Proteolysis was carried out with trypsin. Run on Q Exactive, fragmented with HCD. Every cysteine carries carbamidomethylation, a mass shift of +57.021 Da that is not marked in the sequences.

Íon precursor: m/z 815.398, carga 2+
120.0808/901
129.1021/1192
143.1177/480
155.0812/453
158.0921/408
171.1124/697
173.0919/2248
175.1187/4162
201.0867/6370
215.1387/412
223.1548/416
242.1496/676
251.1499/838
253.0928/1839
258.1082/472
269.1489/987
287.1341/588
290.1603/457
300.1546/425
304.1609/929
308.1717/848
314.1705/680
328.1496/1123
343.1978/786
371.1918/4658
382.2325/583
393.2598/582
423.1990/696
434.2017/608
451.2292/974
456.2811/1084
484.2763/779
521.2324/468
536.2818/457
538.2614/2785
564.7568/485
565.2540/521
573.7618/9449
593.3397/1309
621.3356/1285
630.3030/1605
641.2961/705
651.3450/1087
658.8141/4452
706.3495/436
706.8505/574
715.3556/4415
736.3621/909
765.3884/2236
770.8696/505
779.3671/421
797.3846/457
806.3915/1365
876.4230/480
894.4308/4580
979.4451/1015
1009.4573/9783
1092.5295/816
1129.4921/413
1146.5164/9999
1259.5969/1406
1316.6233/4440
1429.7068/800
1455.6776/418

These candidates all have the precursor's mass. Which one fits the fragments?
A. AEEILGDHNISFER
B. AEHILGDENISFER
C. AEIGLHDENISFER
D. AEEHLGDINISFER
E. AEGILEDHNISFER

Answer: C

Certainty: firm
Peak assignments: 120.0808 (imm F), 143.1177 (int(IG-CO)), 158.0921 (y1-NH3), 171.1124 (int(IG)), 173.0919 (a2), 175.1187 (y1), 201.0867 (b2), 223.1548 (int(LH-CO)), 251.1499 (int(LH)), 253.0928 (int(HD)), 287.1341 (y2-NH3), 300.1546 (int(EIG)), 304.1609 (y2), 308.1717 (int(GLH)), 314.1705 (b3), 343.1978 (a4), 371.1918 (b4), 423.1990 (int(GLHD)), 434.2017 (y3-NH3), 451.2292 (y3), 456.2811 (a5), 484.2763 (b5), 521.2324 (y4-NH3), 538.2614 (y4), 564.7568 (y9-H2O 2+), 565.2540 (y9-NH3 2+), 573.7618 (y9 2+), 593.3397 (a6), 621.3356 (b6), 630.3030 (y10 2+), 651.3450 (y5), 658.8141 (y11 2+), 706.3495 (y12-H2O 2+), 706.8505 (y12-H2O 2+ 13C), 715.3556 (y12 2+), 736.3621 (b7), 765.3884 (y6), 770.8696 (y13-H2O 2+), 806.3915 (precursor-H2O 2+), 876.4230 (y7-H2O), 894.4308 (y7), 979.4451 (b9), 1009.4573 (y8), 1092.5295 (b10), 1129.4921 (y9-NH3), 1146.5164 (y9), 1259.5969 (y10), 1316.6233 (y11), 1429.7068 (y12), 1455.6776 (b13)